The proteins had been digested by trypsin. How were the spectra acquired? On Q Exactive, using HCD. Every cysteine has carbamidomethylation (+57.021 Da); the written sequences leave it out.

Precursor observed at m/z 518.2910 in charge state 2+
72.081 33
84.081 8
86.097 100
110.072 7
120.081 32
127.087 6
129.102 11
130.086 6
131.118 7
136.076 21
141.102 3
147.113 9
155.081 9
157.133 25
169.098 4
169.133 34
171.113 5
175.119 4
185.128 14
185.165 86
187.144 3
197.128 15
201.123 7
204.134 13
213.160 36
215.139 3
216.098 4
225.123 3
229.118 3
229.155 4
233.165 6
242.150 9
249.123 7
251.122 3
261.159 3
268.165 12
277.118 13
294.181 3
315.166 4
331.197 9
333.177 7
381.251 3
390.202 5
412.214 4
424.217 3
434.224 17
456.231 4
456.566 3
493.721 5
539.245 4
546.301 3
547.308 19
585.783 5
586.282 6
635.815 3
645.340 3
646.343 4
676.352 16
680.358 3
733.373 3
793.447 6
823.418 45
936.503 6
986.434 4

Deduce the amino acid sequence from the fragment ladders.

In neutral form, the 2+ precursor at m/z 518.2910 has a mass of 1034.567 Da.

The y series is read from the C-terminus and starts from water plus a proton (19.018):
y1 147.113: +128.095 = K
y2 204.134: +57.021 = G
y3 333.177: +129.043 = E
y4 434.224: +101.047 = T
y5 547.308: +113.084 = L/I
y6 676.352: +129.044 = E
y7 823.418: +147.066 = F
y8 936.503: +113.085 = L/I
From the last y ion up to MH+: 99.07 = V

Peptide: VLFEITEGK | calculated mass: 1034.565 Da. Caveat: nothing in these steps tells L from I.

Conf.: firm, 99%
Identified fragments: y1+ +K (147.113) | y2+ +G (204.134) | y3+ +E (333.177) | y4+ +T (434.224) | y5+ +I (547.308) | y6+ +E (676.352) | y7+ +F (823.418) | y7++ (412.214) | y8+ +L (936.503) | b2+ +VL (213.160) | y1-H2O+ (129.102) | y1-NH3+ (130.086) | y3-H2O+ (315.166) | a2+ (185.165) | IT-CO internal (187.144) | IT-H2O internal (197.128) | IT internal (215.139) | LF-CO internal (233.165) | FE-CO internal (249.123) | LF internal (261.159) | FE internal (277.118) | LFE internal (390.202) | immonium V (72.081) | immonium K-NH3 (84.081) | immonium L/I (86.097) | immonium F (120.081)
Apparently also in the isolation window: IAPVALYFHDNYK, 3+, precursor 517.61. Ions: b2+ (185.128) | b4+ (381.251) | y3+ (424.217) | y4+ (539.245) | y7+ (986.434)